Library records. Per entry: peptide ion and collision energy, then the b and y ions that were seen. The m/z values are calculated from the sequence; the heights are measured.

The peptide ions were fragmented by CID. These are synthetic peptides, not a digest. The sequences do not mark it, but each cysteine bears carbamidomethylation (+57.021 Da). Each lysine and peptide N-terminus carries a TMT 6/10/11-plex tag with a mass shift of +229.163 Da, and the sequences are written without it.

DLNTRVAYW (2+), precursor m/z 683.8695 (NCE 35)
205.10 = 71 (y1) / 345.20 = 392 (b1) / 368.16 = 161 (y2) / 398.21 = 178 (y6^2) / 415.24 = 339 (b5^2) / 439.20 = 54 (y3) / 455.23 = 18 (y7^2) / 458.28 = 143 (b2) / 464.77 = 143 (b6^2) / 500.29 = 357 (b7^2)
511.77 = 18 (y8^2) / 538.27 = 54 (y4) / 572.32 = 285 (b3) / 581.82 = 999 (b8^2) / 673.37 = 125 (b4) / 694.37 = 54 (y5) / 795.41 = 125 (y6) / 829.47 = 36 (b5) / 909.46 = 161 (y7) / 928.54 = 36 (b6)
999.58 = 125 (b7) / 1022.54 = 535 (y8) / 1162.64 = 89 (b8)

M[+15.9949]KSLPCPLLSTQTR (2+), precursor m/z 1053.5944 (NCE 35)
377.21 = 55 (b1) / 404.23 = 28 (y3) / 458.27 = 14 (y8^2) / 505.27 = 55 (y4) / 586.81 = 28 (y10^2) / 592.30 = 222 (y5) / 643.35 = 28 (y11^2) / 686.87 = 28 (y12^2) / 701.40 = 97 (b8^2) / 705.39 = 139 (y6)
734.46 = 83 (b2) / 757.95 = 166 (b9^2) / 801.46 = 83 (b10^2) / 818.47 = 83 (y7) / 821.50 = 139 (b3) / 851.99 = 28 (b11^2) / 865.50 = 236 (y13^2) / 915.53 = 361 (y8) / 934.58 = 555 (b4) / 966.54 = 139 (b13^2)
1031.63 = 347 (b5) / 1075.56 = 28 (y9) / 1172.61 = 999 (y10) / 1191.66 = 111 (b6) / 1285.69 = 208 (y11) / 1288.72 = 55 (b7) / 1372.73 = 305 (y12) / 1401.80 = 97 (b8) / 1514.88 = 166 (b9) / 1601.92 = 28 (b10)
1729.98 = 111 (y13) / 1831.02 = 42 (b12) / 1932.07 = 111 (b13)

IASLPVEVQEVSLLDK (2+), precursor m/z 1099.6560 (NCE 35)
343.25 = 80 (b1) / 376.28 = 440 (y1) / 414.29 = 170 (b2) / 491.30 = 110 (y2) / 501.32 = 330 (b3) / 604.39 = 120 (y3) / 614.41 = 549 (b4) / 630.37 = 10 (y9^2) / 711.46 = 100 (b5) / 717.47 = 120 (y4)
792.96 = 30 (y12^2) / 804.50 = 250 (y5) / 810.53 = 150 (b6) / 849.50 = 20 (y13^2) / 893.01 = 30 (y14^2) / 903.57 = 250 (y6) / 928.53 = 150 (y15^2) / 939.57 = 200 (b7) / 1032.61 = 120 (y7) / 1038.64 = 320 (b8)
1160.67 = 130 (y8) / 1166.70 = 100 (b9) / 1259.74 = 260 (y9) / 1295.74 = 180 (b10) / 1388.78 = 110 (y10) / 1394.81 = 180 (b11) / 1481.84 = 90 (b12) / 1487.85 = 40 (y11) / 1584.90 = 999 (y12) / 1594.93 = 70 (b13)
1697.99 = 80 (y13) / 1708.01 = 40 (b14) / 1785.02 = 80 (y14) / 1823.04 = 290 (b15) / 1856.06 = 110 (y15)

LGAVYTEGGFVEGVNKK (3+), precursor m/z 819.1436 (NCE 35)
343.25 = 220 (b1) / 367.27 = 60 (y2^2) / 376.28 = 360 (y1) / 400.28 = 180 (b2) / 424.29 = 160 (y3^2) / 471.31 = 509 (b3) / 473.83 = 420 (y4^2) / 502.34 = 829 (y5^2) / 566.86 = 260 (y6^2) / 570.38 = 659 (b4)
689.93 = 140 (y8^2) / 718.44 = 280 (y9^2) / 733.44 = 589 (b5) / 746.95 = 689 (y10^2) / 811.47 = 70 (y11^2) / 834.49 = 180 (b6) / 847.58 = 549 (y3) / 861.99 = 250 (y12^2) / 943.52 = 460 (y13^2) / 946.64 = 150 (y4)
963.53 = 380 (b7) / 993.06 = 330 (y14^2) / 1003.67 = 490 (y5) / 1020.56 = 130 (b8) / 1028.58 = 260 (y15^2) / 1040.58 = 390 (b16^2) / 1057.09 = 999 (y16^2) / 1077.58 = 410 (b9) / 1132.71 = 470 (y6) / 1224.65 = 230 (b10)
1231.78 = 140 (y7) / 1323.71 = 140 (b11) / 1378.85 = 40 (y8) / 1435.87 = 40 (y9) / 1452.76 = 270 (b12) / 1492.89 = 60 (y10) / 1509.78 = 40 (b13) / 1608.85 = 50 (b14) / 1621.93 = 30 (y11) / 1722.89 = 60 (b15)
1886.04 = 10 (y13)

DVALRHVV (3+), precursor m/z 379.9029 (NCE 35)
118.09 = 20 (y1) / 217.15 = 40 (y2) / 312.20 = 10 (y5^2) / 345.20 = 90 (b1) / 347.72 = 30 (y6^2) / 392.75 = 70 (b5^2) / 397.26 = 120 (y7^2) / 444.27 = 30 (b2) / 461.28 = 999 (b6^2) / 510.31 = 340 (y4)
515.30 = 20 (b3) / 623.40 = 20 (y5)

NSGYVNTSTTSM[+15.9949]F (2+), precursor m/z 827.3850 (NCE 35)
313.12 = 245 (y2) / 344.21 = 75 (b1) / 400.15 = 245 (y3) / 488.27 = 38 (b3) / 501.20 = 189 (y4) / 602.25 = 302 (y5) / 651.33 = 509 (b4) / 689.28 = 358 (y6) / 750.40 = 999 (b5) / 790.33 = 396 (y7)
864.44 = 434 (b6) / 904.37 = 659 (y8) / 965.49 = 565 (b7) / 1003.44 = 245 (y9) / 1052.52 = 452 (b8) / 1153.57 = 509 (b9) / 1166.50 = 75 (y10) / 1223.52 = 38 (y11) / 1254.62 = 679 (b10) / 1310.56 = 75 (y12)
1341.65 = 377 (b11)

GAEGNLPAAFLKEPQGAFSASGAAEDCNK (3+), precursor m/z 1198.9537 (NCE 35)
376.28 = 40 (y1) / 487.27 = 50 (b3) / 490.32 = 20 (y2) / 544.29 = 10 (b4) / 590.78 = 10 (y9^2) / 650.35 = 150 (y3) / 658.34 = 100 (b5) / 743.35 = 60 (y12^2) / 765.38 = 50 (y4) / 771.42 = 150 (b6)
814.48 = 140 (b12^2) / 868.47 = 10 (b7) / 871.40 = 20 (y15^2) / 879.00 = 230 (b13^2) / 894.42 = 40 (y5) / 919.93 = 80 (y16^2) / 927.53 = 10 (b14^2) / 939.51 = 30 (b8) / 965.46 = 50 (y6) / 984.45 = 20 (y17^2)
991.56 = 60 (b15^2) / 1010.55 = 80 (b9) / 1020.07 = 70 (b16^2) / 1036.49 = 40 (y7) / 1055.59 = 110 (b17^2) / 1093.51 = 80 (y8) / 1129.12 = 150 (b18^2) / 1157.62 = 200 (b10) / 1163.08 = 999 (y18^2) / 1172.64 = 190 (b19^2)
1180.55 = 320 (y9) / 1219.62 = 50 (y19^2) / 1251.58 = 100 (y10) / 1270.70 = 90 (b11) / 1280.18 = 90 (b22^2) / 1293.16 = 120 (y20^2) / 1315.70 = 70 (b23^2) / 1328.68 = 40 (y21^2) / 1338.62 = 90 (y11) / 1351.22 = 40 (b24^2)
1364.19 = 20 (y22^2) / 1412.72 = 350 (y23^2) / 1415.74 = 80 (b25^2) / 1469.26 = 30 (y24^2) / 1473.26 = 260 (b26^2) / 1485.68 = 80 (y12) / 1526.28 = 20 (y25^2) / 1553.27 = 20 (b27^2) / 1554.79 = 100 (y26^2) / 1556.72 = 40 (y13)
1610.29 = 70 (b28^2) / 1613.74 = 70 (y14) / 1619.32 = 40 (y27^2) / 1627.96 = 50 (b12) / 1654.83 = 20 (y28^2) / 1757.00 = 110 (b13) / 1838.85 = 180 (y16) / 1967.90 = 30 (y17)

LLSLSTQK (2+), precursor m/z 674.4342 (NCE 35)
343.25 = 759 (b1) / 376.28 = 340 (y1) / 456.34 = 629 (b2) / 503.31 = 10 (y7^2) / 504.33 = 260 (y2) / 543.37 = 559 (b3) / 605.38 = 360 (y3) / 656.45 = 549 (b4) / 692.41 = 769 (y4) / 743.49 = 290 (b5)
805.50 = 410 (y5) / 844.53 = 100 (b6) / 892.53 = 999 (y6) / 972.59 = 180 (b7) / 1005.61 = 889 (y7)

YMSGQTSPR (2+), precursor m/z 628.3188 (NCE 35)
230.63 = 355 (y4^2) / 272.17 = 89 (y2) / 294.66 = 22 (y5^2) / 323.17 = 44 (y6^2) / 359.20 = 133 (y3) / 393.23 = 178 (b1) / 432.21 = 67 (y8^2) / 460.25 = 111 (y4) / 524.27 = 311 (b2) / 588.31 = 555 (y5)
611.31 = 999 (b3) / 645.33 = 111 (y6) / 668.33 = 311 (b4) / 732.36 = 377 (y7) / 796.39 = 222 (b5) / 863.40 = 377 (y8) / 897.43 = 155 (b6) / 984.47 = 289 (b7) / 1081.52 = 155 (b8)

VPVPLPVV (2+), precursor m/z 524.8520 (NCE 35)
314.21 = 809 (y3) / 329.24 = 150 (b1) / 426.29 = 80 (b2) / 427.29 = 10 (y4) / 720.47 = 20 (y7) / 735.50 = 999 (b5) / 931.62 = 10 (b7)

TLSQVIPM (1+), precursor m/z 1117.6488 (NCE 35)
444.30 = 10 (b2) / 531.33 = 20 (b3) / 659.39 = 100 (b4) / 758.46 = 390 (b5) / 871.55 = 999 (b6) / 968.60 = 10 (b7)

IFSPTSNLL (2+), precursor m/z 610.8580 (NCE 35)
245.19 = 182 (y2) / 343.25 = 91 (b1) / 359.23 = 91 (y3) / 490.32 = 908 (b2) / 577.35 = 363 (b3) / 644.36 = 182 (y6) / 731.39 = 999 (y7) / 775.46 = 363 (b5) / 862.49 = 182 (b6) / 976.53 = 908 (b7)